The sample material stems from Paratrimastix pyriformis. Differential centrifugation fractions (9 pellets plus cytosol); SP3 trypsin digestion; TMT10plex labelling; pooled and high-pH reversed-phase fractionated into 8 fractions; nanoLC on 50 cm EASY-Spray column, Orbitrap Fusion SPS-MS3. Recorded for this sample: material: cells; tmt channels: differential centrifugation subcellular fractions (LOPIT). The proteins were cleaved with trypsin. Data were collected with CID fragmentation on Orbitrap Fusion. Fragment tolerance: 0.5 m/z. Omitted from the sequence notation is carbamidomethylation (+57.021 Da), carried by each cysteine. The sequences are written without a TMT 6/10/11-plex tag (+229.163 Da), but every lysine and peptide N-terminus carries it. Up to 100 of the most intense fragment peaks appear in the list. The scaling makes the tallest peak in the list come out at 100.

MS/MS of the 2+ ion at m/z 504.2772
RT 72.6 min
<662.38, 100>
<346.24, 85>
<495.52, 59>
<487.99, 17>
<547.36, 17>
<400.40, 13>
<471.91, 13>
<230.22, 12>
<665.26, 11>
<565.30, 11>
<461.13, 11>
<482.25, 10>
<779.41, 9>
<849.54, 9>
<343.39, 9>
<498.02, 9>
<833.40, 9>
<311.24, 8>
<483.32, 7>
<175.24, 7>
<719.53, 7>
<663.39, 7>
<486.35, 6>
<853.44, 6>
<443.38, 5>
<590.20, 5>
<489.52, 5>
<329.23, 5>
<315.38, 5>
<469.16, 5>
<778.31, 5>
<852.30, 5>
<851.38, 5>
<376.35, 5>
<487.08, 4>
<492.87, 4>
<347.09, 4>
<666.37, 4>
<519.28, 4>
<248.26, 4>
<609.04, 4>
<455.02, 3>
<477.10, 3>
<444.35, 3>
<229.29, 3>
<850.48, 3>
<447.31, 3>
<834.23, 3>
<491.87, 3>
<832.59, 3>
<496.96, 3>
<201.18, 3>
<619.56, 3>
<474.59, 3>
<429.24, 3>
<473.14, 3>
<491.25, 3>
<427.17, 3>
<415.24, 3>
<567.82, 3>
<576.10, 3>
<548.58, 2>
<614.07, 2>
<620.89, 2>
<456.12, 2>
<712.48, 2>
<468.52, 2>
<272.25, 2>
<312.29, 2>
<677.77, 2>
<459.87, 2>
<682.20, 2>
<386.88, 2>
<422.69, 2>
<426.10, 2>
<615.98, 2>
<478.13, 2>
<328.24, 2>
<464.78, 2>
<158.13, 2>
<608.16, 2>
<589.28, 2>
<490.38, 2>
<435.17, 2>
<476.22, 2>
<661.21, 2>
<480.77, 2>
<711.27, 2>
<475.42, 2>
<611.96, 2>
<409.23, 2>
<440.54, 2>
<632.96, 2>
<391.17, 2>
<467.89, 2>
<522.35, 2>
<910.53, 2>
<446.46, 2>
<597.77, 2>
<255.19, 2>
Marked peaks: y1+ +R 175.24 | y3+ +GN 346.24 | y4+ +N[Deamidated] 461.13 | y6+ +GF 665.26 | b1+ +L 343.39 | b2+ +G 400.40 | b3+ +F 547.36 | b4+ +N[Deamidated] 662.38 | b5+ +G 719.53 | b6+ +N 833.40 | y3-NH3+ 329.23 | a1+ 315.38 | parent-H2O++ 495.52 | b4+ iso1 663.39 | y6+ iso1 666.37 | b6+ iso1 834.23
ID: LGFN[Deamidated]GNR [99%]
PTMs: deamidation on N4; Theoretical neutral mass: 1006.5399 Da; Mass error: -0.0 ppm; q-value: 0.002; Protein: Transmembrane 9 superfamily member (PAPYR_2327, A0ABQ8UQ47); Protein positions: 162-168; Species: Paratrimastix pyriformis; Residues whose order the peaks leave open: none